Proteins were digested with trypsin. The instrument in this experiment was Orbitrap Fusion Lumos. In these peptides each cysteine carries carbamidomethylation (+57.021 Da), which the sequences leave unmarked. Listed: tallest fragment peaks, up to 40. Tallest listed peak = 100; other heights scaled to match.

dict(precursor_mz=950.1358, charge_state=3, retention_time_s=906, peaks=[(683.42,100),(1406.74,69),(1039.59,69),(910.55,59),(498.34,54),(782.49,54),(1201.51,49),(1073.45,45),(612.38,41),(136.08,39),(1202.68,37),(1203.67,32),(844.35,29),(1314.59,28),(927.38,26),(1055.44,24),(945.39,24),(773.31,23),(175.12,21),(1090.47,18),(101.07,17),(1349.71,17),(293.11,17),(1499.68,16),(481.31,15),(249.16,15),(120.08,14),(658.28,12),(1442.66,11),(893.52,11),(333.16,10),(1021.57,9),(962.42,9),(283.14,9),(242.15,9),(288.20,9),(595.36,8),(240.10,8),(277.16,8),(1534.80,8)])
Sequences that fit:
  IYEDHDATQQLQGFYEQVANPLLR: 0.99
PTMs: none | Precursor mass error: +1.0 ppm | Share of listed intensity explained: 89% | Stretches of unproven order: I1-Y2, E3-H5, F14-Y15, P21-L22
Fragment assignments: y1 at 175.12; y2 at 288.20; y4 at 498.34; y5 at 612.38; y6 at 683.42; y7 at 782.49; y8 at 910.55; y9 at 1039.59; y11 at 1349.71; y12 at 1406.74; y13 at 1534.80; b2 at 277.16; b5 at 658.28; b6 at 773.31; b7 at 844.35; b8 at 945.39; b9 at 1073.45; b10 at 1201.51; b11 at 1314.59; b12 at 1442.66; b13 at 1499.68; y4-17 at 481.31; y5-17 at 595.36; y8-17 at 893.52; y9-18 at 1021.57; b8-18 at 927.38; b9-18 at 1055.44; a2 at 249.16; int. QL at 242.15; int. YE at 293.11; int. QGF at 333.16; imm Q at 101.07; imm F at 120.08; imm Y at 136.08